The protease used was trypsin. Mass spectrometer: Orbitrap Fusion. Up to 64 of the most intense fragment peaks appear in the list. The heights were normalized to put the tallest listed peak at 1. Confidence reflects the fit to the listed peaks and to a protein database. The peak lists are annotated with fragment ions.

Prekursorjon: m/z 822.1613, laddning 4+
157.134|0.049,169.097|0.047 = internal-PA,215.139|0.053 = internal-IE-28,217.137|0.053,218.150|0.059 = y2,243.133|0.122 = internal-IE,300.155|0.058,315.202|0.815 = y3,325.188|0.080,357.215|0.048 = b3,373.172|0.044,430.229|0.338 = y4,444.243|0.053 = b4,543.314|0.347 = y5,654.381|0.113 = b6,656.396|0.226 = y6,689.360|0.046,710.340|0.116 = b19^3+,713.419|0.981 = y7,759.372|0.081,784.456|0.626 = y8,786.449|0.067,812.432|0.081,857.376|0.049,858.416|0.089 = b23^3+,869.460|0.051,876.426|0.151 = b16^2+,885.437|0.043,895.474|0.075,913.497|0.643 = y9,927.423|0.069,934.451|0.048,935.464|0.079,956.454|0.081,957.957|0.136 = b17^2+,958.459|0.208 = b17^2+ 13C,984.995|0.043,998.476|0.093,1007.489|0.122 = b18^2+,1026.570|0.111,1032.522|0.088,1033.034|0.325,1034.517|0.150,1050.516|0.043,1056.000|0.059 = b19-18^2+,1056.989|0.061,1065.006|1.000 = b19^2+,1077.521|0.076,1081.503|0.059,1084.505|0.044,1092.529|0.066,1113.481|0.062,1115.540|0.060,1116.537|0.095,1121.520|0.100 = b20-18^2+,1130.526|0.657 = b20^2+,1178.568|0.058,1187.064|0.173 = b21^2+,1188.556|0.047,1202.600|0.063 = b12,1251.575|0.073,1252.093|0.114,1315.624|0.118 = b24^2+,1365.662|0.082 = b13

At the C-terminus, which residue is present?
K = lysine.

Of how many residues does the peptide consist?
It has 30 residues.

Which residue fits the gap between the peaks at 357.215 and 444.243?
Subtraction gives 87.028, which matches the residue mass of serine (S) (87.032).

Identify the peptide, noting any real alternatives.
- VKESPIGTGFDAYKEEYVDMIEAGILDPAK (confidence 0.99)

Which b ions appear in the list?
b3, b4, b6, b12, b13, b16, b17, b18, b19, b20, b21, b23 and b24.

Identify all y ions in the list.
y2, y3, y4, y5, y6, y7, y8 and y9.